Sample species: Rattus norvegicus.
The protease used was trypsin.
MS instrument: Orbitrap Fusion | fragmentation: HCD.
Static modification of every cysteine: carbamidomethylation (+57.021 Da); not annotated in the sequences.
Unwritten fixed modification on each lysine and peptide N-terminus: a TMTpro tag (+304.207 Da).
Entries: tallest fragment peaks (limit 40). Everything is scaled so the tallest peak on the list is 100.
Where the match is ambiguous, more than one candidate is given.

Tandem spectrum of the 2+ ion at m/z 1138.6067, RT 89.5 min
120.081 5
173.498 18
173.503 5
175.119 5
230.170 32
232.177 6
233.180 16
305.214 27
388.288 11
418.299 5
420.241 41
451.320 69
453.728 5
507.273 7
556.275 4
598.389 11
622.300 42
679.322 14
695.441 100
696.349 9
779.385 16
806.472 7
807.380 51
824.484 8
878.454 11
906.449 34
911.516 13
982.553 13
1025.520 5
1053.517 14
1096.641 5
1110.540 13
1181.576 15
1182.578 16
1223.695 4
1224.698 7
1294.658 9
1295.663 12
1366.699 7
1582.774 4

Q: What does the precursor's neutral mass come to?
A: 2275.199 Da. Working: subtract the proton mass 1.00728 from the m/z, then multiply by 2.

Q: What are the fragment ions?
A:
y1 +K	451.320
y2 +F	598.389
y3 +P	695.441
y4 +E	824.484
y5 +S	911.516
y6 +A	982.553
y9 +GAL	1223.695
b1 +D	420.241
b2 +S	507.273
b3 +D	622.300
b4 +G	679.322
b5 +Q	807.380
b6 +V	906.449
b7 +F	1053.517
b8 +G	1110.540
b9 +A	1181.576
b10 +L	1294.658
y4-H2O	806.472
a5	779.385
a6	878.454
a7	1025.520
imm. F	120.081
tag ion	305.214
b9+i	1182.578
b10+i	1295.663

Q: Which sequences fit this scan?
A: DSDGQVFGALASEPFK
Conf.: almost certain, 99%
Alternatives: none

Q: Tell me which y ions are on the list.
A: y1, y2, y3, y4, y5, y6 and y9.

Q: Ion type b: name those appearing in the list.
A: b1, b2, b3, b4, b5, b6, b7, b8, b9 and b10.

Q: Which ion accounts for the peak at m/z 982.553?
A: m/z 982.553 is identified as y6, representing the last 6 residues (ASEPFK), charge 1+.

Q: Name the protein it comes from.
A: Oxidation resistance protein 1 (Oxr1, Q4V8B0), residues 734 to 749.